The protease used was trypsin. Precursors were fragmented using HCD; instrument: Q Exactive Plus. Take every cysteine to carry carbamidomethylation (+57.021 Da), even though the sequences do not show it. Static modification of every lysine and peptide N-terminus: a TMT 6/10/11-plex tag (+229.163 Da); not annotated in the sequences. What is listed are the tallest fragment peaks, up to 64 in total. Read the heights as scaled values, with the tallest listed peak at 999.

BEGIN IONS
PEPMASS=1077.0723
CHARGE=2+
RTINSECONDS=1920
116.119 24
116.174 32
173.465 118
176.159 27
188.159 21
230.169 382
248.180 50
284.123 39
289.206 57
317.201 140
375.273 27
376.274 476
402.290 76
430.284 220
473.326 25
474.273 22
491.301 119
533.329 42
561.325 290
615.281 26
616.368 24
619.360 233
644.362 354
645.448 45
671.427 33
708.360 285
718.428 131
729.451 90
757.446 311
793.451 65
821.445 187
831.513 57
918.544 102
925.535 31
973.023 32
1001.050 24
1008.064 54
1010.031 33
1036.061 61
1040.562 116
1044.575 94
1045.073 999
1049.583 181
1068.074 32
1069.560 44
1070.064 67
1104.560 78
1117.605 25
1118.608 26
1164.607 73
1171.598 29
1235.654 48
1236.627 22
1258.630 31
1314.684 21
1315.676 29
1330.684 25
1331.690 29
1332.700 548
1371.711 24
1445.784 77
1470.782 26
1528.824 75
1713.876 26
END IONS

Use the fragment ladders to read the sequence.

Precursor: m/z 1077.0723; charge: 2+; neutral mass: 2152.130 Da.

y-ion ladder, read starting at the C-terminus, from H2O plus a proton (19.018):
y1 376.274: +357.256 = K(+229.16)
y2 491.301: +115.027 = D
y3 619.360: +128.059 = Q
y4 718.428: +99.068 = V
y5 831.513: +113.085 = L/I
y6 918.544: +87.031 = S
y7 1049.583: +131.039 = M
y8 1164.607: +115.024 = D
y9 1235.654: +71.047 = A
y10 1332.700: +97.046 = P
y11 1445.784: +113.084 = L/I
Delta (MH+ - last y): 707.35 = residues left unassigned

Series: b; read from: N-terminus; start: a proton (1.007):
b1 317.201: +316.194 = S with the terminal +229.16
b2 430.284: +113.083 = L/I
b3 561.325: +131.041 = M
b4 708.360: +147.035 = M(+15.99)
b5 821.445: +113.085 = L/I
b? 1104.560: +283.115 = maybe P + W; order not shown

The match is the peptide SLMM[+15.9949]LPADMSLVQDK. Its calculated mass is 2152.135 Da. Note that the steps do not separate L from I.

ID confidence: 0.99
Explained peaks: intact tag = 230.169, int PAD = 284.123, a1+ = 289.206, b1+ = 317.201, y1+ = 376.274, a2+ = 402.290, b2+ = 430.284, y2-NH3+ = 474.273, y2+ = 491.301, a3+ = 533.329, b3+ = 561.325, int PADMSL = 615.281, y3+ = 619.360, b4-CH4SO+ = 644.362, b4+ = 708.360, y4+ = 718.428, b5-CH4SO+ = 757.446, a5+ = 793.451, b5+ = 821.445, y5+ = 831.513, y6+ = 918.544, b7-CH4SO+ = 925.535, b8-CH4SO+ = 1040.562, prec-CH4SO++ = 1045.073, y7+ = 1049.583, prec-H2O++ = 1068.074, b8+ = 1104.560, y8+ = 1164.607, b9-CH4SO+ = 1171.598, y9+ = 1235.654, b10-CH4SO+ = 1258.630, y10-H2O+ = 1314.684, y10-NH3+ = 1315.676, y10+ = 1332.700, b11-CH4SO+ = 1371.711, y11+ = 1445.784, b12-CH4SO+ = 1470.782, y12-CH4SO+ = 1528.824, b14-CH4SO+ = 1713.876